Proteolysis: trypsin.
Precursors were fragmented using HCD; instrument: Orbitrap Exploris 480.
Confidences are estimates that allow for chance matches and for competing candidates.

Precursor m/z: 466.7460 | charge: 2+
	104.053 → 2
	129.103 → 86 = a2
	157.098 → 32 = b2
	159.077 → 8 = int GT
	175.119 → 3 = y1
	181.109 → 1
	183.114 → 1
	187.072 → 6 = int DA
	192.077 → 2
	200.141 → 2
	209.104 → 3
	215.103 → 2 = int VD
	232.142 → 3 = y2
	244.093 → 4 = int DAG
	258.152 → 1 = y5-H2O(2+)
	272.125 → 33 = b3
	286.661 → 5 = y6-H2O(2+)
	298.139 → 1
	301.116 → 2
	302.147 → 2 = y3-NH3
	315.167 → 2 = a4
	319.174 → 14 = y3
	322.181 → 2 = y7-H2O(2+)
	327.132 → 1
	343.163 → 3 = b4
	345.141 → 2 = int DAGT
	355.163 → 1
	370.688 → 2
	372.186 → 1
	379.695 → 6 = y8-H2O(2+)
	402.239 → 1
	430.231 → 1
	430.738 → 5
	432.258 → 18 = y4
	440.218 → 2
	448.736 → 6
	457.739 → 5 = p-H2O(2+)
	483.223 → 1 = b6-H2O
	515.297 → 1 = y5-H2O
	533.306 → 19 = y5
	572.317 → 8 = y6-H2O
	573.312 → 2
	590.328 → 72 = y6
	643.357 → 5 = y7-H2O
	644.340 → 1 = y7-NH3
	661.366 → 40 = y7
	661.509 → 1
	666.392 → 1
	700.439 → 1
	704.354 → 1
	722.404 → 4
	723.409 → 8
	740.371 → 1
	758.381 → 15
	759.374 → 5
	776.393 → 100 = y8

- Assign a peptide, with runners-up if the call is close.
  - GVDAGTLSGR	0.99

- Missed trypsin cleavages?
  It has none.

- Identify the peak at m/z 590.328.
  m/z 590.328 is labelled y6, which refers to the last 6 residues (GTLSGR), charge 1+.